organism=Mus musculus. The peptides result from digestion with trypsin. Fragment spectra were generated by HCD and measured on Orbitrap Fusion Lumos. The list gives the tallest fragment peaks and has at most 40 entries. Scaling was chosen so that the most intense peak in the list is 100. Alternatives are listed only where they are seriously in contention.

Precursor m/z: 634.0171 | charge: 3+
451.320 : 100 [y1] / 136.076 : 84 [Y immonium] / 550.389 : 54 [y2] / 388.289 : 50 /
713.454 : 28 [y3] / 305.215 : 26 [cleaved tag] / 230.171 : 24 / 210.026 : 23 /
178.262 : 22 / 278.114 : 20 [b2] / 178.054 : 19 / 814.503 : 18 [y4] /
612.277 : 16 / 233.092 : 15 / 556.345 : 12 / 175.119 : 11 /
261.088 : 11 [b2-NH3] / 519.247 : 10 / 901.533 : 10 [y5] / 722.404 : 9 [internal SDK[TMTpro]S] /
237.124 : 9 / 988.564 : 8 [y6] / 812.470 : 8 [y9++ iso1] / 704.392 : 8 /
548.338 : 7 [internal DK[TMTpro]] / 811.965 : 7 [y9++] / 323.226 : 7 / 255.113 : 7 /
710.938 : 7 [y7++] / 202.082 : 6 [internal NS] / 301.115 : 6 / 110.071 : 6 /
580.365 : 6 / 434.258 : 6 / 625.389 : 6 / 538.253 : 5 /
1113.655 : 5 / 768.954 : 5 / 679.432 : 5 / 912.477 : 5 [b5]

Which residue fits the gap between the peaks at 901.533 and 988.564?
Measured gap 87.031 versus residue mass 87.032: a match to serine (S).

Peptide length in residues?
Residue count: 11.

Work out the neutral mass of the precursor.
With 1.00728 as the proton mass, (m/z − 1.00728) × 3 = 1899.029 Da.

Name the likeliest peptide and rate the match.
YNSDK[TMTpro]SSTYVK[TMTpro]
ID confidence: 99%

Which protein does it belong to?
Cathepsin D (Ctsd, P18242), residues 123 to 133.